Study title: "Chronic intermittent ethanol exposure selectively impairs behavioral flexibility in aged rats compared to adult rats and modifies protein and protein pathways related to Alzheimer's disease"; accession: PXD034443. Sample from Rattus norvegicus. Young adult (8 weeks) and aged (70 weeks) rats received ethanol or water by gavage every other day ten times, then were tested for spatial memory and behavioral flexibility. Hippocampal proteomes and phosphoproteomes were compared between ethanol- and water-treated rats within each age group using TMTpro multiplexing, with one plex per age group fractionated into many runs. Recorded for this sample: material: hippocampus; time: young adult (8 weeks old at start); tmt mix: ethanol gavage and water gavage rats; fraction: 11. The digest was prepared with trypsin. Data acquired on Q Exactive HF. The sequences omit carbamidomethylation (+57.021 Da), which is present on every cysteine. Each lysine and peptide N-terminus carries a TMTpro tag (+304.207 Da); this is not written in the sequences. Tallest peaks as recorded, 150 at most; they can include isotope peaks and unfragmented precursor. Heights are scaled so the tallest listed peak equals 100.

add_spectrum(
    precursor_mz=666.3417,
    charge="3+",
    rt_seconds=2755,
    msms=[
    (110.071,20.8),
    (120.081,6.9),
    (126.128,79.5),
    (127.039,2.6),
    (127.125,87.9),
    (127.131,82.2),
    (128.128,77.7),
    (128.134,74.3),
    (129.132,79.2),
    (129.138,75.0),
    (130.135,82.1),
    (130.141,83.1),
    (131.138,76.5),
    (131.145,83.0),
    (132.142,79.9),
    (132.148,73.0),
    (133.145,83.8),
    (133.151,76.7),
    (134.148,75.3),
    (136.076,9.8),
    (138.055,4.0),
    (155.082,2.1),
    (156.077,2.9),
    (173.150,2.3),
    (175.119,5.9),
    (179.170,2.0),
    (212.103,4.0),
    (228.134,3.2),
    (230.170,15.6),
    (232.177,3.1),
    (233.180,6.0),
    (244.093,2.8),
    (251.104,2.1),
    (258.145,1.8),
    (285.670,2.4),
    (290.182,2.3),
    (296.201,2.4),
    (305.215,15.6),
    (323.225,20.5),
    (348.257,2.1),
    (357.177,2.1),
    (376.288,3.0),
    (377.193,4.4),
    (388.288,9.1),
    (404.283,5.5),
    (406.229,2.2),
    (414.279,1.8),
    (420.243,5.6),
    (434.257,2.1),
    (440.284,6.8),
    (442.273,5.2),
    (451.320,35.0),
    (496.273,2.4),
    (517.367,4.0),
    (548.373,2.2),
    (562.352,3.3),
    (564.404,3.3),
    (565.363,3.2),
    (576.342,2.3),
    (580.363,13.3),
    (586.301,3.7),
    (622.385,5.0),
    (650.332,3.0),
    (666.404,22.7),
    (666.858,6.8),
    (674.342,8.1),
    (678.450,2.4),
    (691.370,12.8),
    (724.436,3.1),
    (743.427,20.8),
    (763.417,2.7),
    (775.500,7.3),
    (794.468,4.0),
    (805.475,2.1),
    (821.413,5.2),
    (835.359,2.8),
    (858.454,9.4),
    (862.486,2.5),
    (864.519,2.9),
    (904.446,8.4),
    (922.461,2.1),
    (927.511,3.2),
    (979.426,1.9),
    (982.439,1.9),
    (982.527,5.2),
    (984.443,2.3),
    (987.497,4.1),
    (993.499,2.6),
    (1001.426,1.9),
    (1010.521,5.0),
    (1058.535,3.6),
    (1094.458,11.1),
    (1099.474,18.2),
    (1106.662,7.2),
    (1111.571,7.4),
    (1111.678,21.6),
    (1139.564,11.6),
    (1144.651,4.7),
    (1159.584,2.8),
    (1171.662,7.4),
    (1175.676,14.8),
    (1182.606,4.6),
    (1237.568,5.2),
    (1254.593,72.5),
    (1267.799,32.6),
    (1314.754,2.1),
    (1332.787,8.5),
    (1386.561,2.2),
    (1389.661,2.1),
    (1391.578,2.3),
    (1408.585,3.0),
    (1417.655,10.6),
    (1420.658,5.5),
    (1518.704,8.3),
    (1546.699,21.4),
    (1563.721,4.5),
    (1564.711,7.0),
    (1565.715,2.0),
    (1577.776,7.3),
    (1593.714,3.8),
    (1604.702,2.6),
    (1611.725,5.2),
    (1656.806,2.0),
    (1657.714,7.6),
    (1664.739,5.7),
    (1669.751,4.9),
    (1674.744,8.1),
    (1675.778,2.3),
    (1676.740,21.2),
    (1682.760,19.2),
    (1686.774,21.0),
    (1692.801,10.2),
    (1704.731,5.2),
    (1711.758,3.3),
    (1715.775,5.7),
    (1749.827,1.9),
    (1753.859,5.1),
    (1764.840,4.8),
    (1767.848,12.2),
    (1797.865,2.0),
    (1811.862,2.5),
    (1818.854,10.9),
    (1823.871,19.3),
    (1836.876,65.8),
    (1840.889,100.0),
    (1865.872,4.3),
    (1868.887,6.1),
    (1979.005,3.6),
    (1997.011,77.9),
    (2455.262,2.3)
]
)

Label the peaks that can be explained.
| m/z | ion |
|---|---|
| 451.320 | y1 +K |
| 580.363 | y2 +E |
| 743.427 | y3 +Y |
| 858.454 | y4 +D |
| 987.497 | y5 +E |
| 1058.535 | y6 +A |
| 1159.584 | y7 +T |
| 1577.776 | y10 +RDF |
| 420.243 | b1 +D |
| 576.342 | b2 +R |
| 691.370 | b3 +D |
| 1010.521 | b6 +FTA |
| 1139.564 | b7 +E |
| 1254.593 | b8 +D |
| 1417.655 | b9 +Y |
| 1546.699 | b10 +E |
| 562.352 | y2-H2O |
| 674.342 | b3-NH3 |
| 821.413 | b4-NH3 |
| 922.461 | b5-NH3 |
| 993.499 | b6-NH3 |
| 1237.568 | b8-NH3 |
| 982.527 | a6 |
| 1111.571 | a7 |
| 1389.661 | a9 |
| 1518.704 | a10 |
| 1997.011 | parent |
| 120.081 | Imm-F |
| 136.076 | Imm-Y |
| 305.215 | cleaved tag |
| 126.128 | reporter |
| 127.125 | reporter |
| 127.131 | reporter |
| 128.128 | reporter |
| 128.134 | reporter |
| 129.132 | reporter |
| 129.138 | reporter |
| 130.135 | reporter |
| 130.141 | reporter |
| 131.138 | reporter |
| 131.145 | reporter |
| 132.142 | reporter |
| 132.148 | reporter |
| 133.145 | reporter |
| 133.151 | reporter |
| 134.148 | reporter |

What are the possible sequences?
1. DRDFTAEDYEK - 0.99

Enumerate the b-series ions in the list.
b1, b2, b3, b6, b7, b8, b9 and b10.

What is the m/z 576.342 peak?
The signal at m/z 576.342 corresponds to b2, namely the first 2 residues (DR), charge 1+.